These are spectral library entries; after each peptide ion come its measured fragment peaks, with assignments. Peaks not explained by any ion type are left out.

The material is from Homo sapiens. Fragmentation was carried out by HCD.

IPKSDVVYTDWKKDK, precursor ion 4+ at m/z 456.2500
129.102 100 y1-H2O
130.086 10 y1-NH3
136.075 63 immonium Y
147.112 11 y1
159.091 12 immonium W
262.138 7 y2
302.134 12 internal-SDV
352.707 8 y5²⁺
390.234 9 y3
428.211 6 internal-PKSD
451.736 6 y7-H2O²⁺
460.743 5 y7²⁺
527.281 9 internal-PKSDV
541.293 5 b5
542.277 14 y8²⁺
558.298 5 internal-DWKK
570.302 10 y14³⁺
591.810 5 y9²⁺
626.346 10 internal-PKSDVV
632.347 9 y10-H2O²⁺
640.366 9 b6
704.406 9 y5
733.368 4 y12-H2O²⁺
733.868 4 y12-NH3²⁺
742.372 10 y12²⁺
806.418 7 y13²⁺
819.434 7 y6
902.465 5 y7-H2O
920.482 12 y7
1083.542 10 y8
Certainty: 99%

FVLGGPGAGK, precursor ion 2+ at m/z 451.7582
120.081 100 immonium F
129.102 13 y1-H2O
130.087 5 y1-NH3
143.118 5 internal-LG-CO
147.113 8 y1
171.113 6 internal-LG
185.165 12 internal-VL-CO
204.134 7 y2
213.159 5 internal-VL
219.149 91 a2
228.134 3 internal-LGG
247.144 25 b2
275.172 5 y3
283.140 3 internal-GPGA
429.245 18 y5
486.268 16 y6
543.290 44 y7
656.373 58 y8
755.444 5 y9
Certainty: 99%